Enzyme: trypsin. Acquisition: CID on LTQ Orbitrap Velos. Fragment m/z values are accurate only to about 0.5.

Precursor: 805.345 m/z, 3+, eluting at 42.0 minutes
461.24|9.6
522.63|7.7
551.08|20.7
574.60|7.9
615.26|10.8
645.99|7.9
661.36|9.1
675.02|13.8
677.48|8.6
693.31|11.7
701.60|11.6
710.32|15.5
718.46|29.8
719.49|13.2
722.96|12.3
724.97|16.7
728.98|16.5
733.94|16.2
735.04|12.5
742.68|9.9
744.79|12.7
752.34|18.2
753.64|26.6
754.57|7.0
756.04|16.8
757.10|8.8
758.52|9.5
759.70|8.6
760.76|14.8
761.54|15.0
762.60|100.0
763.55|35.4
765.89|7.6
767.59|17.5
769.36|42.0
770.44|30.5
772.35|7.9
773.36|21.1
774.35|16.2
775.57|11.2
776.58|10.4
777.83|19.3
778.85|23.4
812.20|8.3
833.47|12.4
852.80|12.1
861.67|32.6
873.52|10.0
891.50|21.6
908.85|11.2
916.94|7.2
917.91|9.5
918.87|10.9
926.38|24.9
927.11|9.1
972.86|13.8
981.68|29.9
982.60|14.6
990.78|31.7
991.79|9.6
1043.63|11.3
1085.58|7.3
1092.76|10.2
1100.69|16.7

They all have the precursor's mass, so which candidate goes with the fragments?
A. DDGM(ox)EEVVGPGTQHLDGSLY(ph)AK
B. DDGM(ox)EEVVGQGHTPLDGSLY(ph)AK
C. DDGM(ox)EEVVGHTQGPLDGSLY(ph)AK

Option C: DDGM(ox)EEVVGHTQGPLDGSLY(ph)AK.

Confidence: 99%
What each peak is: 461.24 -> y3, 522.63 -> y9++, 661.36 -> y5, 693.31 -> b6, 718.46 -> y6, 719.49 -> y6 13C, 733.94 -> y13++, 762.60 -> y14++, 812.20 -> y15++, 833.47 -> y7, 861.67 -> y16++, 891.50 -> b8, 916.94 -> y17-H2O++, 926.38 -> y17++, 990.78 -> y18++, 1043.63 -> y9, 1085.58 -> b10, 1092.76 -> y20++, 1100.69 -> y10